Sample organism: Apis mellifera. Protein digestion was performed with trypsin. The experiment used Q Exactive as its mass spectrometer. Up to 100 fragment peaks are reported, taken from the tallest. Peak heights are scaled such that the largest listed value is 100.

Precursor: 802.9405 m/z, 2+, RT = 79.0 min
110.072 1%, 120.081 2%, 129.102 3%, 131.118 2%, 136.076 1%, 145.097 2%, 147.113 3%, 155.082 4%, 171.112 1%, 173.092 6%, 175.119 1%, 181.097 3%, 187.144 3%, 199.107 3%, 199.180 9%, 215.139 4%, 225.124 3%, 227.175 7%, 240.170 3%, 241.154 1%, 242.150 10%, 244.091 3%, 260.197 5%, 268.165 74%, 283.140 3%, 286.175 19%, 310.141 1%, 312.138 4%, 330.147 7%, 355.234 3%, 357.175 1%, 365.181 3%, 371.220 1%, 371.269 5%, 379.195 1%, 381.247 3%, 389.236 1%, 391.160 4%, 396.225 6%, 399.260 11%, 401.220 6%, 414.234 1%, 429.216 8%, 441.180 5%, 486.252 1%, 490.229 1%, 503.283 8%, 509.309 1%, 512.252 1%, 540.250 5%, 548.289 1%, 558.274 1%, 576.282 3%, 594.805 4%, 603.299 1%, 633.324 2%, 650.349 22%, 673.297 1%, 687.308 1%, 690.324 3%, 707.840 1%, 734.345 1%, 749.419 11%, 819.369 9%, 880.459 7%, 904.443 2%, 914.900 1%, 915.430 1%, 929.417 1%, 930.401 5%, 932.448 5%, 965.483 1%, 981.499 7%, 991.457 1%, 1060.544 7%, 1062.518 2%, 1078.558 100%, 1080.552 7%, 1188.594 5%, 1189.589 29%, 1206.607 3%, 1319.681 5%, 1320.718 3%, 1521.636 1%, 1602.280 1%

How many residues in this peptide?
Residues: 14.

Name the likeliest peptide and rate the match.
ATILQPTMVFNELK
Confidence: firm

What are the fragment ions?
120.081 = immonium F; 129.102 = y(1)-H2O; 145.097 = a(2); 147.113 = y(1); 155.082 = b(2)-H2O; 171.112 = internal-PT-CO; 173.092 = b(2); 181.097 = internal-PT-H2O; 187.144 = internal-TI-CO; 199.107 = internal-PT; 199.180 = internal-IL-CO; 215.139 = internal-TI; 227.175 = internal-IL; 242.150 = internal-LQ; 244.091 = internal-NE; 260.197 = y(2); 268.165 = b(3)-H2O; 286.175 = b(3); 312.138 = internal-PTM-H2O; 330.147 = internal-PTM; 355.234 = internal-ILQ; 357.175 = internal-NEL; 381.247 = b(4)-H2O; 389.236 = y(3); 391.160 = internal-FNE; 399.260 = b(4); 429.216 = internal-PTMV; 486.252 = y(4)-NH3; 490.229 = internal-VFNE; 503.283 = y(4); 509.309 = b(5)-H2O; 576.282 = internal-PTMVF; 594.805 = y(10)-H2O²⁺; 633.324 = y(5)-NH3; 650.349 = y(5); 690.324 = internal-PTMVFN; 749.419 = y(6); 880.459 = y(7); 981.499 = y(8); 1060.544 = y(9)-H2O; 1078.558 = y(9); 1189.589 = y(10)-NH3; 1206.607 = y(10)

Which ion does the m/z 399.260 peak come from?
m/z 399.260 represents b(4), namely the first 4 residues (ATIL), charge 1+.